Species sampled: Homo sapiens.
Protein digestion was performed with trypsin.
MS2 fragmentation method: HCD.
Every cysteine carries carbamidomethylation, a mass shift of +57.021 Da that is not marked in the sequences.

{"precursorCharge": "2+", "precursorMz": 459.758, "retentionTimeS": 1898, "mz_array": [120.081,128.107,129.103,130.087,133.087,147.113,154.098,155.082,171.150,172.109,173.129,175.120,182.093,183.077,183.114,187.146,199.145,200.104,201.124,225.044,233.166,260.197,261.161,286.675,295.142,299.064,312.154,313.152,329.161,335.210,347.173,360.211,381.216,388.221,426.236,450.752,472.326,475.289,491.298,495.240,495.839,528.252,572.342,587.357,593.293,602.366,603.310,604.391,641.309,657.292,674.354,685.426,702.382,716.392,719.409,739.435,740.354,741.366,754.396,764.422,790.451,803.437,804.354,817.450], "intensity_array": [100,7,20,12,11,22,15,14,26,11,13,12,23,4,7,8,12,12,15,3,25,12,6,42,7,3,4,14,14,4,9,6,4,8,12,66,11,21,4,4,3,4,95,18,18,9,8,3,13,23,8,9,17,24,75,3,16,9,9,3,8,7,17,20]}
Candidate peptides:
1. QAFPSQLK (0.99)
PTMs: none
Formula: C42H67N11O12
Calculated monoisotopic mass: 917.4971 Da
Matched intensity: 60%
Taxon: Homo sapiens
Precursor neutral mass: 917.501 Da
Residues whose order the peaks leave open: S5-Q6
Peak assignments: 120.08 [immonium F]; 572.34 [y5]; 719.41 [y6]; 450.75 [parent-H2O++]; 286.68 [y5++]; 182.09 [b2-H2O]; 147.11 [y1]; 475.29 [y4]; 129.10 [y1-H2O]; 702.38 [y6-NH3]; 313.15 [internal PSQ]; 329.16 [b3-H2O]; 641.31 [b6-H2O]; 130.09 [y1-NH3]; 260.20 [y2]; 426.24 [internal PSQL]; 200.10 [b2]; 172.11 [a2]; 347.17 [b3]; 754.40 [b7-H2O]; 790.45 [y7]; 295.14 [internal PSQ-H2O]; 360.21 [y6++]; 183.08 [b2-NH3]